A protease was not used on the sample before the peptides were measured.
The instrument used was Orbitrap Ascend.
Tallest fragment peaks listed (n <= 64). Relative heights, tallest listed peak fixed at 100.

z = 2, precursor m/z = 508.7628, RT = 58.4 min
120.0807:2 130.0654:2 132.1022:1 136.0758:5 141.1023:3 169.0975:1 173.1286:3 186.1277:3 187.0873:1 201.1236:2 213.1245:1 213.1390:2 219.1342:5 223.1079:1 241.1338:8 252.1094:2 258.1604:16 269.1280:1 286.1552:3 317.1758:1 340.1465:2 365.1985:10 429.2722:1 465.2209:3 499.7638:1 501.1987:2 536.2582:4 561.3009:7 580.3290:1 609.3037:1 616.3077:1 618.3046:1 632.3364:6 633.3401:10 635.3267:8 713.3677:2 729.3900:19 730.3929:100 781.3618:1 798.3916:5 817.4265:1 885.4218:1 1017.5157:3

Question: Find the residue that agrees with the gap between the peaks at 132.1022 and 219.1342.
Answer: The match is serine (S): gap 87.0320, residue mass 87.0320.

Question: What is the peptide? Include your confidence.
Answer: NHNVAVYSI - 0.99

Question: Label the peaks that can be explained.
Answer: 132.10 = y1, 219.13 = y2, 252.11 = b2, 465.22 = b4, 536.26 = b5, 635.33 = b6, 798.39 = b7, 885.42 = b8, 201.12 = y2-H2O, 618.30 = b6-NH3, 781.36 = b7-NH3, 136.08 = Y immonium

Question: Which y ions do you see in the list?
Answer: y1 and y2.

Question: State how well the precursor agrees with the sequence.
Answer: Theoretical m/z = 508.7616, thus error = +2.3 ppm.

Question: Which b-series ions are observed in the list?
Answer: b2, b4, b5, b6, b7 and b8.